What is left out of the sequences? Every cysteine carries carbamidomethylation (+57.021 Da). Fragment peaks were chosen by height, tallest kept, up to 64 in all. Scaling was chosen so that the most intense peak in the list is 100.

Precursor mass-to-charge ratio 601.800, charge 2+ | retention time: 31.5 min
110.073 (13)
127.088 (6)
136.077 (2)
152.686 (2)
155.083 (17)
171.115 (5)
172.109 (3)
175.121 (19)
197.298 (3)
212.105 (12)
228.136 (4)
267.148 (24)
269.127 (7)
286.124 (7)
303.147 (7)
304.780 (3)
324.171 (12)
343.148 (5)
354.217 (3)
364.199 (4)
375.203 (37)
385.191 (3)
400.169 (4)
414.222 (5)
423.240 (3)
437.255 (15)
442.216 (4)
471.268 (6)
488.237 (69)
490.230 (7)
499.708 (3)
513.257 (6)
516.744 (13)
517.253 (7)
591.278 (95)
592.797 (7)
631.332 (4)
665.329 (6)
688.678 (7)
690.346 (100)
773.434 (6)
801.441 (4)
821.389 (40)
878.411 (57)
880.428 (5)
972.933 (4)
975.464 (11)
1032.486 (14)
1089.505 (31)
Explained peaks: 175.121 y1, 375.203 y3, 490.230 y4, 591.278 y5, 690.346 y6, 821.389 y7, 878.411 y8, 975.464 y9, 488.237 y9++, 1032.486 y10, 516.744 y10++, 1089.505 y11, 171.115 b2, 228.136 b3, 513.257 b6, 364.199 b5-H2O, 592.797 p-H2O++, 127.088 int GP-CO, 155.083 int GP, 212.105 int GGP, 269.127 int GGPG, 286.124 int PGM, 343.148 int GPGM, 385.191 int PGMV
Proposed peptide: LGGPGMVTDAER
Probability correct: 99%
Modifications: none | Calculated mass: 1201.5761 Da | Residues the ladder does not order: A10-E11

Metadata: Taxonomy: Homo sapiens. Fragmentation method: HCD.